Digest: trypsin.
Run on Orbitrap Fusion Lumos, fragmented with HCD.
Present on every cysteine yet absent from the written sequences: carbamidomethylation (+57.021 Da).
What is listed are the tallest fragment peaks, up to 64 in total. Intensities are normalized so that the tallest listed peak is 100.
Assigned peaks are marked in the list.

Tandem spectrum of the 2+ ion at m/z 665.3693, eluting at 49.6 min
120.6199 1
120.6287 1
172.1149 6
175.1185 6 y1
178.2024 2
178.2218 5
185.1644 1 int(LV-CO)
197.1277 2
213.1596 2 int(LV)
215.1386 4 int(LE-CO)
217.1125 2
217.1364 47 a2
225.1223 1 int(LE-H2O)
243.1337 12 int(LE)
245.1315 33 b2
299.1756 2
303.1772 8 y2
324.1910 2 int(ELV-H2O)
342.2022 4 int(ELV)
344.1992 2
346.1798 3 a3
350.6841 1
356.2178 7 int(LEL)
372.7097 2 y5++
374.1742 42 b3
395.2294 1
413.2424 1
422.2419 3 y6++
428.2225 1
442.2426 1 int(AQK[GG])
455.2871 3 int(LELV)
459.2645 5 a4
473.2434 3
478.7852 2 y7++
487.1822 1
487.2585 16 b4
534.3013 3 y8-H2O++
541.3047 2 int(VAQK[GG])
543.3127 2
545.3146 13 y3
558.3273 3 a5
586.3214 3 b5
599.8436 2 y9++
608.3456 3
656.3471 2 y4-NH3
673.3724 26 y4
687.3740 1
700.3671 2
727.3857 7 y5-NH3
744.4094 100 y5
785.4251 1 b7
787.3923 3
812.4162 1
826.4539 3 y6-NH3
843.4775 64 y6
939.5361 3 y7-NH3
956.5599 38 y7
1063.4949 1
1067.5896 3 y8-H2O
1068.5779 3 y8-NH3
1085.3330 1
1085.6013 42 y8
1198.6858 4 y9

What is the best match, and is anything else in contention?
MLELVAQK[GG]QR - 99%

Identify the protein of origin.
UBX domain-containing protein 1 (UBXN1, Q04323), residues 98 to 107.

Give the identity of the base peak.
m/z 744.4094: y5, the last 5 residues (AQKQR), charge 1+.

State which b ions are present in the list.
b2, b3, b4, b5 and b7.

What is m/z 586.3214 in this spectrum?
The ion b5 accounts for m/z 586.3214: the first 5 residues (MLELV), charge 1+.